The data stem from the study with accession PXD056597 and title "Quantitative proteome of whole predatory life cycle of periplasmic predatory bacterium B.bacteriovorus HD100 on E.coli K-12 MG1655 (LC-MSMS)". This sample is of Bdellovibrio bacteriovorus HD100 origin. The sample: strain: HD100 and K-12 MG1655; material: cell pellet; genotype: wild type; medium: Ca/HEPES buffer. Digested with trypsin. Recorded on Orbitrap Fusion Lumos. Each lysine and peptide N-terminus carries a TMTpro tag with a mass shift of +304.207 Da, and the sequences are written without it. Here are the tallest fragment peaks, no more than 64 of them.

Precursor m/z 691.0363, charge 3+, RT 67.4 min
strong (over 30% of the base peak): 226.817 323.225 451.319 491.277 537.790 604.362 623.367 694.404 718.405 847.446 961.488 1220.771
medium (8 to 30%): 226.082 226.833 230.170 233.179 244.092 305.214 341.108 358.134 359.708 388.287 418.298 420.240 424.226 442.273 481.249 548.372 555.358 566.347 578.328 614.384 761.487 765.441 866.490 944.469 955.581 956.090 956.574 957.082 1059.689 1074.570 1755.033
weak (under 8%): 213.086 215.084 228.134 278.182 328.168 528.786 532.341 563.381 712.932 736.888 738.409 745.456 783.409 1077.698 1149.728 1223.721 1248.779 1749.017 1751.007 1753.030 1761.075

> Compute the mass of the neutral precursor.
2070.087 Da, the result of (m/z minus 1.00728) times 3.

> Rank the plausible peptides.
DALNENLMTAAGDK
Match probability: 99%

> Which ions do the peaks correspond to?
y1	451.319
y2	566.347
y3	623.367
y4	694.404
y5	765.441
y6	866.490
b1	420.240
b2	491.277
b3	604.362
b4	718.405
b5	847.446
b6	961.488
b7	1074.570
b6-17	944.469
int NE-18	226.082
int LN	228.134
int NE	244.092
int NEN	358.134
tag ion	305.214

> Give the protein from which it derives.
ABC transporter, ATP-binding protein (Bd3566, Q6MHH8), residues 568 to 581.

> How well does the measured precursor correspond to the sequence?
Calc. m/z 691.0377, error -2.0 ppm.